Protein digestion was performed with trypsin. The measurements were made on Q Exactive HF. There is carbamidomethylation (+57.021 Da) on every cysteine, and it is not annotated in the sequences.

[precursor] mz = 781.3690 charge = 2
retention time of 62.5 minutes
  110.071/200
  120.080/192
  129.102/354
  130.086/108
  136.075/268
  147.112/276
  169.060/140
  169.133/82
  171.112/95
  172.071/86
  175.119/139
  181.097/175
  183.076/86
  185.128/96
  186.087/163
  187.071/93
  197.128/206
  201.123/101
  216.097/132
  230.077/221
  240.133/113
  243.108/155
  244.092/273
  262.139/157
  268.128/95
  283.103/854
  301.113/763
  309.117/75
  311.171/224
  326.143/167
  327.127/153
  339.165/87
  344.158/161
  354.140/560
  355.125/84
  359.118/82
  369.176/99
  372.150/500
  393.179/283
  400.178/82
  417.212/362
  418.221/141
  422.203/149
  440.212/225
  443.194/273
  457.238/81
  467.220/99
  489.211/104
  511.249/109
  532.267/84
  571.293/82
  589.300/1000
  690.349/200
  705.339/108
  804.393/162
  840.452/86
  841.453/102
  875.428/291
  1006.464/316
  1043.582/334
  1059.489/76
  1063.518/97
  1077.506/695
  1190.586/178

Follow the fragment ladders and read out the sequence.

The precursor appears at m/z 781.3690 with charge 2+; its neutral mass is 1560.723 Da.

In the y series, reading runs from the C-terminus and begins at water plus a proton (19.018):
y1 147.112: +128.094 = K
y2 262.139: +115.027 = D
y3 393.179: +131.040 = M
y5 589.300: +196.121 = a gap, perhaps P + V
y6 690.349: +101.049 = T
y7 804.393: +114.044 = N
y8 875.428: +71.035 = A
y9 1006.464: +131.036 = M
y10 1077.506: +71.042 = A
y11 1190.586: +113.080 = L/I
Gap between the last y ion and the whole peptide (MH+): 371.14 = a stretch that the mass alone does not identify

b ladder as read from the N-terminus, with a proton (1.007) as the base:
b? 187.071: +186.064 = a gap, perhaps W, or A + D, or E + G
b? 301.113: +114.042 = N
b? 372.150: +71.037 = A

The steps fix (186.064 Da)NALAMANT(196.121 Da)MDK, where a mass stands for residues that they leave open. Any L could be I.

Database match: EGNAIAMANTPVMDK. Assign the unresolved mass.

186.064 = EG (calculated 186.064)
196.121 = PV (calculated 196.121)
Peptide mass: 1560.728 Da (calculated).

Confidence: 99%
Peak assignments:
y5 589.300
b3-H2O 283.103
b3 301.113
y10 1077.506
b4-H2O 354.140
b4 372.150
y1-H2O 129.102
y9 1006.464
y8 875.428
y3 393.179
y1 147.112
internal PVMD 443.194
internal PV 197.128
y6 690.349
y11 1190.586
internal NA 186.087
y7 804.393
a4 344.158
y2 262.139
internal GNA 243.108
b2-H2O 169.060
internal NT 216.097
y1-NH3 130.086
b5-H2O 467.220
internal AI 185.128
b2 187.071
internal GN 172.071
b4-NH3 355.125
y5-H2O 571.293
internal PV-CO 169.133
y10-H2O 1059.489